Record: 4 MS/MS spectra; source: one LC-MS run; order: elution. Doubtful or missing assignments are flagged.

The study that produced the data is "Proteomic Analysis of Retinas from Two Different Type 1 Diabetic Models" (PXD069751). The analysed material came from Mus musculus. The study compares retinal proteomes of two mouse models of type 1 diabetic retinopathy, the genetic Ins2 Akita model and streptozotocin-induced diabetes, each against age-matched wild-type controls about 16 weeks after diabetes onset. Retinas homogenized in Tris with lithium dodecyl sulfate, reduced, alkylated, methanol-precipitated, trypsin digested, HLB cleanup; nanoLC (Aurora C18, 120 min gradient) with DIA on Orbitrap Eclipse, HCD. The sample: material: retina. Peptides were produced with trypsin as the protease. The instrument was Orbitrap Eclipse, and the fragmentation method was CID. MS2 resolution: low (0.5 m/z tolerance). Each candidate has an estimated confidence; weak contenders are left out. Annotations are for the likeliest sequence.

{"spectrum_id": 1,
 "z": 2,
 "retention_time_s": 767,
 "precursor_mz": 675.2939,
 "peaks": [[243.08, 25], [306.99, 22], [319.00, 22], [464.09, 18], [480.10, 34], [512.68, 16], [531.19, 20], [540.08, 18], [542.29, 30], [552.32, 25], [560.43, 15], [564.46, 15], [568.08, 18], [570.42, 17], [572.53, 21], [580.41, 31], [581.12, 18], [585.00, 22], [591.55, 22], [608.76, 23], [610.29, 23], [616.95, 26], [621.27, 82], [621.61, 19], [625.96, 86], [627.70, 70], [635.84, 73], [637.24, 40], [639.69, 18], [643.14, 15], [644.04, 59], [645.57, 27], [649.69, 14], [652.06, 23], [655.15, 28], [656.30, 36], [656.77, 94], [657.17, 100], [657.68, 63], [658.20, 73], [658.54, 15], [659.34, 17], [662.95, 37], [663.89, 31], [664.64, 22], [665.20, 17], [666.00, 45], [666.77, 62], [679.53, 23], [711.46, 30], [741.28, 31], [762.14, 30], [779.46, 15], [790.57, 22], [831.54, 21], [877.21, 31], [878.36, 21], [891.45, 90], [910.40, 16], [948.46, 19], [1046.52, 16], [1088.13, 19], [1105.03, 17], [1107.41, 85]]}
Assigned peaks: 762.14 [y6], 891.45 [y7], 1107.41 [y9], 243.08 [b2], 1046.52 [b9], 666.00 [precursor-H2O++]
Shortlist:
#1 IESEEDTNQER 40%

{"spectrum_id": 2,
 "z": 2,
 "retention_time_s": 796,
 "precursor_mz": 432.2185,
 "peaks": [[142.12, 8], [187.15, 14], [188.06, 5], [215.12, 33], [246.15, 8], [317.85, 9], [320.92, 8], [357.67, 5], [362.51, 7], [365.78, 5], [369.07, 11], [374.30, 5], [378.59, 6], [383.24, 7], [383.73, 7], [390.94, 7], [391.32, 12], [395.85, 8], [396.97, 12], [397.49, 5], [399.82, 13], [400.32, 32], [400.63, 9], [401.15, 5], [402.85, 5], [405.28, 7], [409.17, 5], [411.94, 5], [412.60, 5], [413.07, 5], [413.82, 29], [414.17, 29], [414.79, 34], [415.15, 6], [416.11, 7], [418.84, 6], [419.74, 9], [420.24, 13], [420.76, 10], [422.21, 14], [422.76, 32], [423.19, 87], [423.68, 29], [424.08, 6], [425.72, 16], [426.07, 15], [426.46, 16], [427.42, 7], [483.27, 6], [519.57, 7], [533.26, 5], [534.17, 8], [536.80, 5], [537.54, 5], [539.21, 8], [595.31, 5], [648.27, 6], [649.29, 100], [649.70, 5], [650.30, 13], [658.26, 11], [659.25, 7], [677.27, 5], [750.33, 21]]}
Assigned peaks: no ion series assigned
Shortlist: unknown

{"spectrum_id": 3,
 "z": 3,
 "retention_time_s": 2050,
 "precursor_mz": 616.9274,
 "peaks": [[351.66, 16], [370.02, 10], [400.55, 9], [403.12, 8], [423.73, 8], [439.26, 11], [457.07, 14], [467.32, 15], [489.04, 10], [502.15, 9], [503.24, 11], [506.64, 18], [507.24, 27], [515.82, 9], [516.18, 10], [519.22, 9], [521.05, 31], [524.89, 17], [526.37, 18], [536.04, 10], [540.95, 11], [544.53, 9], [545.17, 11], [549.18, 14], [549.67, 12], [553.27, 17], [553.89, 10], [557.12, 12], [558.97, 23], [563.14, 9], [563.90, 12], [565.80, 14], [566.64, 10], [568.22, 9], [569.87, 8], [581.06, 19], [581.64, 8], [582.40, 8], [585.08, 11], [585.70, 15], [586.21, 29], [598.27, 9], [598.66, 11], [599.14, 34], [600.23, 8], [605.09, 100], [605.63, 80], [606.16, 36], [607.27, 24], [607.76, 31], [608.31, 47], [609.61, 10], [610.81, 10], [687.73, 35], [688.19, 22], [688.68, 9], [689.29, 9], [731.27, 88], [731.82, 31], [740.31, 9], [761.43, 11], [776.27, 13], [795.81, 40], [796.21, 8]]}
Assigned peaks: 687.73 [y11++], 731.27 [y12++], 795.81 [y13++]
Shortlist:
#1 EEESFNTYFSSEHSR 90%

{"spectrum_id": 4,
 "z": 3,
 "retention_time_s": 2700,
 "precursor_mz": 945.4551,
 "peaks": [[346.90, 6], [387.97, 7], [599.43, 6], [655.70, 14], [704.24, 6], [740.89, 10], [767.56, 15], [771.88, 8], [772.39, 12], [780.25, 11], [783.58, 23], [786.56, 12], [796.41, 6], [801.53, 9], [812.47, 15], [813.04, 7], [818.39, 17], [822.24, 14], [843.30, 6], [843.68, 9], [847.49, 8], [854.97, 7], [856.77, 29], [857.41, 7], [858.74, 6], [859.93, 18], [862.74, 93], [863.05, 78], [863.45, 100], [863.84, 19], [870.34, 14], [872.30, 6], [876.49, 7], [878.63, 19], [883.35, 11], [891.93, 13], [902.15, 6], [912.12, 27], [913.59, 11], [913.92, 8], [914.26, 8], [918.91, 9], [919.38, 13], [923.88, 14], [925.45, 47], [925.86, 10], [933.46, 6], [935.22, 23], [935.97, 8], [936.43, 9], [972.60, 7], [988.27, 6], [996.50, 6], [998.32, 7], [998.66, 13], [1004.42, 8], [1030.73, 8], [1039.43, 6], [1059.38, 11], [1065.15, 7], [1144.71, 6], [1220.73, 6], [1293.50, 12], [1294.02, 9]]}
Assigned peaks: no ion series assigned
Shortlist: unknown